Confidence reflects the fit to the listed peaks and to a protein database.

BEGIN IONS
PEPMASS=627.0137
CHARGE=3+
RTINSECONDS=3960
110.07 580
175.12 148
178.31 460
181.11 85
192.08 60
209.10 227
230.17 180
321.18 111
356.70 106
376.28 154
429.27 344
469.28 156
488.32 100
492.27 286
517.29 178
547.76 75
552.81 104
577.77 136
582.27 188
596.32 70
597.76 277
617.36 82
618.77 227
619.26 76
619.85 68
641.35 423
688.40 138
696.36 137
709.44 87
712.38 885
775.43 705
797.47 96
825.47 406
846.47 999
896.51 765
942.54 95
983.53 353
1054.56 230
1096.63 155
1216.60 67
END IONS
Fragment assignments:
175.12 y1
488.32 y4
617.36 y5
688.40 y6
775.43 y7
846.47 y8
983.53 y9
492.27 y9^2
1054.56 y10
619.85 y12^2
429.27 b2
641.35 b4
712.38 b5
825.47 b6
896.51 b7
517.29 b8^2
552.81 b9^2
596.32 b10^2
696.36 b12^2
797.47 a6
181.11 internal AH-28
209.10 internal AH
110.07 imm(H)
230.17 cleaved tag
Candidate sequences:
1) [TMT6plex]-AQPDAIAHASAEIISR - 0.99
Mods: a TMT 6/10/11-plex tag on the N-terminus
Formula: C78[13C]4H136N23[15N]O26
Calculated monoisotopic mass: 1878.0162 Da
Bonds covered: 11 of 15
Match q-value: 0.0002
Neutral mass: 1878.019 Da
Residues the ladder does not order: A1-Q2, P3-D4, I13-S15

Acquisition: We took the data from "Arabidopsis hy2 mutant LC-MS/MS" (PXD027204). Species of origin: Arabidopsis thaliana. Experimental condition: strain: Col-4; material: seedlings; genotype: wild type; medium: half-strength Murashige and Skoog, 1% sucrose, agar; fraction: 5. Protein cleavage by trypsin. Spectra were recorded on Orbitrap Fusion Lumos using HCD fragmentation.